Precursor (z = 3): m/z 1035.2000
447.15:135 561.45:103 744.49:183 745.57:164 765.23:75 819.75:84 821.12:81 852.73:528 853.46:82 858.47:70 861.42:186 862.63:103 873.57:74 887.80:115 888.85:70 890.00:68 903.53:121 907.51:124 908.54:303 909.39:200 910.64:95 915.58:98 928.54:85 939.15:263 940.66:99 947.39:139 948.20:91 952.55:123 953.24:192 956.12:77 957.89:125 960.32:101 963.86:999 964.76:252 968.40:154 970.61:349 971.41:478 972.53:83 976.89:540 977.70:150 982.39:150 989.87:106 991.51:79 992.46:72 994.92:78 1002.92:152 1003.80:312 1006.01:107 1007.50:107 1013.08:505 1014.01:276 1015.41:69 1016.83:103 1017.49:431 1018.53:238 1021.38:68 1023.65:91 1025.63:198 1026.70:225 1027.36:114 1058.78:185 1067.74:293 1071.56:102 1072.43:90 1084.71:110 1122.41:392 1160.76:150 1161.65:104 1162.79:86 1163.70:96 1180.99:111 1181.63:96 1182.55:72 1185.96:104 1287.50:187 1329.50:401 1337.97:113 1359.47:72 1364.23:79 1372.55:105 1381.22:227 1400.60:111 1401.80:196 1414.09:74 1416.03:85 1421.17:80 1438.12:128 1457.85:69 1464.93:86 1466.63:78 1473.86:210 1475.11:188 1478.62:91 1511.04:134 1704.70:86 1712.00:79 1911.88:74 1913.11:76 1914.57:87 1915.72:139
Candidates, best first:
1. (tmt)-LSTSQDAAC(nem)K(tmt)DAEETPEPAEAK(tmt)	99%
Mods: a TMT 6/10/11-plex tag on the N-terminus, N-ethylmaleimide on C9, a TMT 6/10/11-plex tag on K10 and a TMT 6/10/11-plex tag on K22 | Theoretical neutral mass: 3102.5636 Da | Precursor error: +4.7 ppm | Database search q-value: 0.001
Peak annotations: 852.73 = b11^2, 1017.49 = b14^2, 1329.50 = b20^2 or y10, 1122.41 = y16^2, 970.61 = y7, 1003.80 = b8, 1067.74 = b15^2, 1381.22 = y21^2, 1287.50 = y19^2, 861.42 = b6, 1058.78 = b15-18^2, 744.49 = y5, 952.55 = b13^2 or y7-18, 1337.97 = y20^2, 1400.60 = y11, 1180.99 = b17^2, 1071.56 = y8, 873.57 = y6, 858.47 = y19^3

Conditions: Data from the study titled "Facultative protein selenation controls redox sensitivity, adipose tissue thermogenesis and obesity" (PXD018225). Species: Mus musculus. Digestion enzyme: trypsin. Fragmentation: CID; instrument: LTQ Orbitrap Velos. Low-resolution MS/MS; allow 0.5 m/z on fragment masses.